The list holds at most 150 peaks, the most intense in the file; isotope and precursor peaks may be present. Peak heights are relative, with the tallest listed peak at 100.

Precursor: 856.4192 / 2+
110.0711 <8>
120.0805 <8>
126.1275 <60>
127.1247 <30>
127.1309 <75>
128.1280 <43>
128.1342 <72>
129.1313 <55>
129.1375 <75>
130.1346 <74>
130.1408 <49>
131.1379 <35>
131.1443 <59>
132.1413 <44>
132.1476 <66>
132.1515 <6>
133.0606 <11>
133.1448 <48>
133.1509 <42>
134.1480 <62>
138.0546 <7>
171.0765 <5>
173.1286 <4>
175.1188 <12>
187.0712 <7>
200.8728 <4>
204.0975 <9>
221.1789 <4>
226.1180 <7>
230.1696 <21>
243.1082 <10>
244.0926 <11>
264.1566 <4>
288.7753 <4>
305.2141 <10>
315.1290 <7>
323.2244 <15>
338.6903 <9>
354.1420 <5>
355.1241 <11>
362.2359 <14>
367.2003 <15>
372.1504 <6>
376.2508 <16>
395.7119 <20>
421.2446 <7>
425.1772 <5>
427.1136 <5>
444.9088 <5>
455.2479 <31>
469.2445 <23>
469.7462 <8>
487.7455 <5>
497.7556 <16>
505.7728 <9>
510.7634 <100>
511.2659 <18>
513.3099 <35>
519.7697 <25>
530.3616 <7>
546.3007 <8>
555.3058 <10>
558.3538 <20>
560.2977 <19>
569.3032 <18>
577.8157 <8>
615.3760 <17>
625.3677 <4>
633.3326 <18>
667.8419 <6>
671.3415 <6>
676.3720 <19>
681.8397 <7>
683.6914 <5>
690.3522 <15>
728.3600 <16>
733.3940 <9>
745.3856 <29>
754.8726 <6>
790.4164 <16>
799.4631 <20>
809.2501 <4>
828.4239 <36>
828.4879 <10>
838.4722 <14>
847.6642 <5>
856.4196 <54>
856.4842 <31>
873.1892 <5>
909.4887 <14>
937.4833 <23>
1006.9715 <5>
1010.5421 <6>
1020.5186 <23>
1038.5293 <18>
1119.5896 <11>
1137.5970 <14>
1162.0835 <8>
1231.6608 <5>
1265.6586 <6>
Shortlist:
1. (+304.21)-AHYGGFTVQNEAN, probability 0.99
PTMs: a TMTpro tag on the N-terminus | Cleavages seen: 11 of 12 | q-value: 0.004 | From protein: Fibrinogen beta chain (FGB, P02675) | Location: 354-366 | Measured neutral mass: 1710.824 Da | Order not shown by the fragments: A12-N13
Peak identities: {"110.0711": "imm. H", "120.0805": "imm. F", "126.1275": "tag reporter", "127.1247": "tag reporter", "127.1309": "tag reporter", "128.1280": "tag reporter", "128.1342": "tag reporter", "129.1313": "tag reporter", "129.1375": "tag reporter", "130.1346": "tag reporter", "130.1408": "tag reporter", "131.1379": "tag reporter", "131.1443": "tag reporter", "132.1413": "tag reporter", "132.1476": "tag reporter", "132.1515": "tag reporter", "133.1448": "tag reporter", "133.1509": "tag reporter", "134.1480": "tag reporter", "187.0712": "y2-17", "204.0975": "y2", "243.1082": "int(QN)", "244.0926": "int(NE)", "305.2141": "cleaved tag", "315.1290": "y3-18", "354.1420": "int(QNE-18)", "372.1504": "int(QNE)", "376.2508": "b1", "469.2445": "b6(2+)", "469.7462": "b6(2+)+i", "510.7634": "b7-18(2+)", "511.2659": "b7-18(2+)+i", "513.3099": "b2", "519.7697": "b7(2+)", "560.2977": "b8-18(2+)", "569.3032": "b8(2+)", "633.3326": "b9(2+)", "676.3720": "b3", "681.8397": "b10-17(2+)", "690.3522": "b10(2+)", "733.3940": "b4", "754.8726": "b11(2+)", "790.4164": "b5", "856.4196": "parent(2+)", "909.4887": "a6", "937.4833": "b6", "1010.5421": "a7", "1020.5186": "b7-18", "1038.5293": "b7", "1119.5896": "b8-18", "1137.5970": "b8", "1265.6586": "b9"}

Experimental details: Sampled organism(s): Homo sapiens. The digest was prepared with trypsin. The instrument was Orbitrap Exploris 480, and the fragmentation method was HCD.